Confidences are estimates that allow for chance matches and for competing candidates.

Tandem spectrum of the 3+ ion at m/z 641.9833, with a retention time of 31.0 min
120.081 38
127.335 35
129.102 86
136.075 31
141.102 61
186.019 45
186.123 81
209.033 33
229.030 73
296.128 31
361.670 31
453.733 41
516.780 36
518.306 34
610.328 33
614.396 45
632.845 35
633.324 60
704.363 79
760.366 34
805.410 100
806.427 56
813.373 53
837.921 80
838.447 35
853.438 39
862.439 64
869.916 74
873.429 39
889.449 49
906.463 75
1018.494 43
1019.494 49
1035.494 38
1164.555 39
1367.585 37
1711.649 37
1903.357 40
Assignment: (+57.02)-KLGQEFEETTADNRKT [low]; alternatively K(+57.02)LGQEFEETTADNRKT [low]
Observed mass: 1922.928 Da
Fragment matches for the first candidate: 518.306 (y4), 633.324 (y5 +D), 704.363 (y6 +A), 805.410 (y7 +T), 906.463 (y8 +T), 453.733 (y8^2+), 1035.494 (y9 +E), 1164.555 (y10 +E), 813.373 (y14^2+), 869.916 (y15^2+ +L), 186.123 (b1 +(+57.02)-K), 889.449 (b7), 1018.494 (b8 +E), 141.102 (b2-18^2+), 120.081 (immonium F), 1019.494 (b8 isotope)

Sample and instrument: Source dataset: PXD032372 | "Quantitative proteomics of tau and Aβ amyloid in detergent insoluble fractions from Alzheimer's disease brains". Origin (species): Homo sapiens. Experimental condition: material: frontal cortex; clinical group: Alzheimer's disease. Protease: Lys-N. Run on Orbitrap Eclipse, fragmented with HCD.